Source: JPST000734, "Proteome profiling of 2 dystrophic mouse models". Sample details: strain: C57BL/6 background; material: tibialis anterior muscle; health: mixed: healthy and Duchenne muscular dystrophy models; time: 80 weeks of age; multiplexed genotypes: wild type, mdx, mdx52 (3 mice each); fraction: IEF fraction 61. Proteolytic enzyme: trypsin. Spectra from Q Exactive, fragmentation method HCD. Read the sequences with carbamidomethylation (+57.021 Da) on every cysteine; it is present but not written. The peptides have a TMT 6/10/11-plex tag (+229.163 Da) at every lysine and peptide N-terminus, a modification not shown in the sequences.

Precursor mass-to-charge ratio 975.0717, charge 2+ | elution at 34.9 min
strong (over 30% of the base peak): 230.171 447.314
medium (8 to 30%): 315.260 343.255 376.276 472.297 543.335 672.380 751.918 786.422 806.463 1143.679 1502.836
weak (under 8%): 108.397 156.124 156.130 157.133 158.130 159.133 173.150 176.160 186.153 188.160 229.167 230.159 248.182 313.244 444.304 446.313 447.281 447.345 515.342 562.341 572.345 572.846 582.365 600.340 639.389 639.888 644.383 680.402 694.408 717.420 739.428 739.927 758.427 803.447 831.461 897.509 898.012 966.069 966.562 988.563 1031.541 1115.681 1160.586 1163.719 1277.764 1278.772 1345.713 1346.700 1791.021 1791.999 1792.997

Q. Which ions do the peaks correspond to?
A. whole tag 230.171; y2+ 447.314; y5+ 806.463; b2+ 472.297; b1+ 343.255; y1+ 376.276; a1+ 315.260; b9+ 1502.836; b4+ 672.380; b9++ 751.918; b6+ 1143.679; b3+ 543.335; b5+ 786.422; parent-NH3++ 966.562; a2+ 444.304; y3+ 562.341; a6+ 1115.681; y6++ 582.365; y7++ M+1 639.888; y7++ 639.389; a3+ 515.342; b8++ 694.408; y6+ 1163.719; a4+ 644.383; a5+ 758.427; y7+ M+1 1278.772; b6++ 572.345; parent-H2O++ 966.069; y9++ 739.428; KPFD internal 717.420; y7+ 1277.764

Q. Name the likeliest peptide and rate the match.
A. IEAQ(+0.98)NKPFDAK (near certain, 99%)

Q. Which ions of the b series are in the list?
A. b1, b2, b3, b4, b5, b6, b8 and b9.